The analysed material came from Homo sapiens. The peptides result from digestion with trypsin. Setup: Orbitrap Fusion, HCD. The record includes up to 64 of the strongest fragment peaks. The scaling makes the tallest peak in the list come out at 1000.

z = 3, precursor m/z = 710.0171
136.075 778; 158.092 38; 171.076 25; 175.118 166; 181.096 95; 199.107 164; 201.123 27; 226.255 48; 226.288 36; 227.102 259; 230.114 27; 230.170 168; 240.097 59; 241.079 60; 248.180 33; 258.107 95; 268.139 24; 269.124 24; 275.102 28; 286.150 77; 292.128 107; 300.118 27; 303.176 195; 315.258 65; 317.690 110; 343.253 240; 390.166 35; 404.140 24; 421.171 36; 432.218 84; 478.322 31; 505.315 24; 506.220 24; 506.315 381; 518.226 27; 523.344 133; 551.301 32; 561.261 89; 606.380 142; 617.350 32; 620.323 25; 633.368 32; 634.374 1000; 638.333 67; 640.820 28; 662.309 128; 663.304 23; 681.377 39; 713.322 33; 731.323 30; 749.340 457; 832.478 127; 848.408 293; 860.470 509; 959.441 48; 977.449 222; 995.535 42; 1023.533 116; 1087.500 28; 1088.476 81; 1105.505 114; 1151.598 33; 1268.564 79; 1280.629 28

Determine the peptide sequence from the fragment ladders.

The neutral mass calculated from the precursor m/z 710.0171 and charge 3+ is 2127.029 Da.

Start at 19.018 (water plus a proton) and follow the y series from the C-terminus:
y1 175.118: +156.100 = R
y2 303.176: +128.058 = Q
y3 432.218: +129.042 = E
y4 561.261: +129.043 = E
y5 662.309: +101.048 = T
y6 749.340: +87.031 = S
y7 848.408: +99.068 = V
y8 977.449: +129.041 = E
y9 1105.505: +128.056 = Q
y10 1268.564: +163.059 = Y
From the final y ion to the full peptide (MH+): 859.47 = an unread stretch

Reading from the N-terminal end, the b series starts at a proton (1.007):
b1 343.253: +342.246 = L/I with the terminal +229.16
b2 506.315: +163.062 = Y
b3 634.374: +128.059 = Q
b5 860.470: +226.096 = perhaps E + P (order unknown)
b6 1023.533: +163.063 = Y
b7 1151.598: +128.065 = Q
b8 1280.629: +129.031 = E

Together the steps give (tmt)-LYQ<226.096>YQEVSTEEQR, with each open stretch written as its mass. Each L may be isoleucine.

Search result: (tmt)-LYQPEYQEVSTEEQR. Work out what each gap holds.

226.096: PE, 226.095 by calculation
Peptide mass: 2127.032 Da (calculated).

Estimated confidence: 0.99
Fragment annotation: 136.075 is Imm-Y, 158.092 is y1-NH3+, 175.118 is y1+, 199.107 is internal PE-CO, 227.102 is internal PE, 230.114 is internal QE-CO, 230.170 is cleaved tag, 240.097 is internal QE-H2O, 258.107 is internal QE, 286.150 is y2-NH3+, 292.128 is internal YQ, 303.176 is y2+, 315.258 is a1+, 343.253 is b1+, 390.166 is internal PEY, 421.171 is internal EYQ, 432.218 is y3+, 478.322 is a2+, 506.315 is b2+, 518.226 is internal YQPE, 561.261 is y4+, 606.380 is a3+, 617.350 is b3-NH3+, 634.374 is b3+, 662.309 is y5+, 731.323 is y6-H2O+, 749.340 is y6+, 832.478 is a5+, 848.408 is y7+, 860.470 is b5+, 959.441 is y8-H2O+, 977.449 is y8+, 995.535 is a6+, 1023.533 is b6+, 1087.500 is y9-H2O+, 1088.476 is y9-NH3+, 1105.505 is y9+, 1151.598 is b7+, 1268.564 is y10+, 1280.629 is b8+